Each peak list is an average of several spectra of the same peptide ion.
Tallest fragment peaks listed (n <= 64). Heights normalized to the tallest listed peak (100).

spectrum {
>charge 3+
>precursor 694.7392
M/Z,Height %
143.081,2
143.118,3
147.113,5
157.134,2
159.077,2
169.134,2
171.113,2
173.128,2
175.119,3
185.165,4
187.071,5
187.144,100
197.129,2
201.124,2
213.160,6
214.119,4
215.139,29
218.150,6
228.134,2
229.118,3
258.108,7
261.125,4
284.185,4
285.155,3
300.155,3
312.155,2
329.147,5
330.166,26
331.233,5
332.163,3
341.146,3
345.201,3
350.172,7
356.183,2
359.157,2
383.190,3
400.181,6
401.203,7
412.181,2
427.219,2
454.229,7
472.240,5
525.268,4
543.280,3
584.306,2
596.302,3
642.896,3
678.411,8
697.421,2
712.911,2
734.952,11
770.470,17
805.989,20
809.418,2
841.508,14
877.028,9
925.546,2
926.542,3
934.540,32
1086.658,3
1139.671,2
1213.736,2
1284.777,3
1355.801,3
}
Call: TLDAAAALAAANKRVSNILAK (99%)
Molecular formula: C90H160N28O28
Protein: Glycine--tRNA ligase beta subunit (glyS, P00961)
Protein's organism: Escherichia coli
Explained peaks:
- int. AA, 143.081
- y1, 147.113
- int. DA-CO, 159.077
- int. DA, 187.071
- a2, 187.144
- b2-H2O, 197.129
- y2-NH3, 201.124
- int. AAA, 214.119
- b2, 215.139
- y2, 218.150
- int. NI, 228.134
- int. LD, 229.118
- int. DAA, 258.108
- int. AAAA, 285.155
- int. LDA, 300.155
- b3-H2O, 312.155
- int. DAAA, 329.147
- b3, 330.166
- y3, 331.233
- b4-H2O, 383.190
- b4, 401.203
- b5-H2O, 454.229
- b5, 472.240
- b6-H2O, 525.268
- b6, 543.280
- b7-H2O, 596.302
- y12++, 642.896
- y13++, 678.411
- y14++, 734.952
- y15++, 770.470
- y16++, 805.989
- y17++, 841.508
- y18++, 877.028
- y19++, 934.540
- y11, 1213.736
- y12, 1284.777
- y13, 1355.801

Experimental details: The sample derives from Escherichia coli. Fragmentation technique: HCD.